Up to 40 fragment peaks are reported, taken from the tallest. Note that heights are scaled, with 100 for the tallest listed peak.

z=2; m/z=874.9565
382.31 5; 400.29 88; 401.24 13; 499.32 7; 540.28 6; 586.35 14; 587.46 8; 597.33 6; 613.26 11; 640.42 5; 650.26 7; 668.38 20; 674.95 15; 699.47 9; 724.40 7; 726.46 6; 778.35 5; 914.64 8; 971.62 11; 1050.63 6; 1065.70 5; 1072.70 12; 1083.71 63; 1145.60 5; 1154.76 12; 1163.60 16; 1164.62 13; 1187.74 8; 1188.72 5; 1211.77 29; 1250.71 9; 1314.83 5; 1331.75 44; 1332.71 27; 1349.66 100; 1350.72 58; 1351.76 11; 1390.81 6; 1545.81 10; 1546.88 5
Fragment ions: y4-H2O = 382.31 | y4 = 400.29 | y4 iso1 = 401.24 | y5 = 499.32 | y6 = 586.35 | y7 = 699.47 | b7 = 778.35 | y9 = 914.64 | y10 = 971.62 | b10 = 1050.63 | y11 = 1072.70 | b11-H2O = 1145.60 | b11 = 1163.60 | b11 iso1 = 1164.62 | y12 = 1187.74 | y12 iso1 = 1188.72 | b12 = 1250.71 | b13-H2O = 1331.75 | b13 = 1349.66 | y13 = 1350.72 | y13 iso1 = 1351.76 | b15 = 1545.81 | b15 iso1 = 1546.88
Peptide: GLEVYDTGSQISVPVGK
P(correct): 0.99
Competing matches: n/a
Modifications: none; Elemental formula: C77H125N19O27; Matched intensity: 66%; Bond coverage: 10 of 16; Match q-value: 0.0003; Protein: ATP synthase subunit beta (atpD, Q601Z5); Residues: 70-86; Taxon: Mesomycoplasma hyopneumoniae; Order not fixed by the main ion series: G1-V4, S9-Q10, P14-V15, G16-K17

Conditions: The study's record names Mesomycoplasma hyopneumoniae 232 and Mycoplasma feriruminatoris. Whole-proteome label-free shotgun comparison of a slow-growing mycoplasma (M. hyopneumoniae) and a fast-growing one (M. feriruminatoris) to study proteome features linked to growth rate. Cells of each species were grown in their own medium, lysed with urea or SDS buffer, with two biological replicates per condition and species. The sample: strain: 232; material: cells; medium: Hayflick medium without glucose with 0.5% sodium pyruvate; time: 48 h growth. The protease used was trypsin. Instrument used: LTQ Orbitrap Velos. Fragmentation used: CID. Low-resolution MS/MS; allow 0.5 m/z on fragment masses.